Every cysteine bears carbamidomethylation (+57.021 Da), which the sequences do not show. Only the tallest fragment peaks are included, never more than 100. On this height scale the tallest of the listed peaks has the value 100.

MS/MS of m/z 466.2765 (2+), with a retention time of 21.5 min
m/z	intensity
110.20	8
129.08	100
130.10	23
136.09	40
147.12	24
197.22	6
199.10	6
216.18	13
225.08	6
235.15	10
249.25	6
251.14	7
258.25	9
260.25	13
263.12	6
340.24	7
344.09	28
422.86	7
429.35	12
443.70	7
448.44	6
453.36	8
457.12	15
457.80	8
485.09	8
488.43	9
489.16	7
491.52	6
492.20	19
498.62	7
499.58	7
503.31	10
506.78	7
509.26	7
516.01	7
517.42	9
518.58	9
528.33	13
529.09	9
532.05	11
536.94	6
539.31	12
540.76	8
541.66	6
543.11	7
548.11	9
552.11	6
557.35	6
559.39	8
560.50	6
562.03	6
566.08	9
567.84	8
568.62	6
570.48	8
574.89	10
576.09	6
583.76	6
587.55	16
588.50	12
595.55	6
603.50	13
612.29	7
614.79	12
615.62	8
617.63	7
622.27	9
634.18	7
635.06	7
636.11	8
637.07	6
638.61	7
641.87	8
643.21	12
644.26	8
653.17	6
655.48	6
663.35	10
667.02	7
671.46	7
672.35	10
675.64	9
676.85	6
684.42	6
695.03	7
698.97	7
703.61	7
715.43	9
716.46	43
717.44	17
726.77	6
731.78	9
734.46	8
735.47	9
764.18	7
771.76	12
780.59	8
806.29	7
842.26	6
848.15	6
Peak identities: 147.12: y1; 260.25: y2; 488.43: y4; 603.50: y5; 716.46: y6; 216.18: b2; 559.39: b5; 672.35: b6; 129.08: y1-H2O; 199.10: b2-NH3; 717.44: y6 M+1
Best match: SKLDDIIK 99%
Molecular formula: C41H74N10O14 | Explained intensity: 25% | Cleavages seen: 6 of 7 | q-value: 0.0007 | Residues whose order the peaks leave open: S1-K2

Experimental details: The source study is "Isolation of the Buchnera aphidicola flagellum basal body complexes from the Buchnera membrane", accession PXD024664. Sample origin: Buchnera aphidicola str. APS (Acyrthosiphon pisum). Experimental condition: strain: APS (symbiont of Acyrthosiphon pisum); material: Buchnera cells isolated from pea aphids; host: Acyrthosiphon pisum line LSR1, 4th instar. Digestion: trypsin. Instrument: Orbitrap Fusion. Low-resolution MS/MS; allow 0.5 m/z on fragment masses.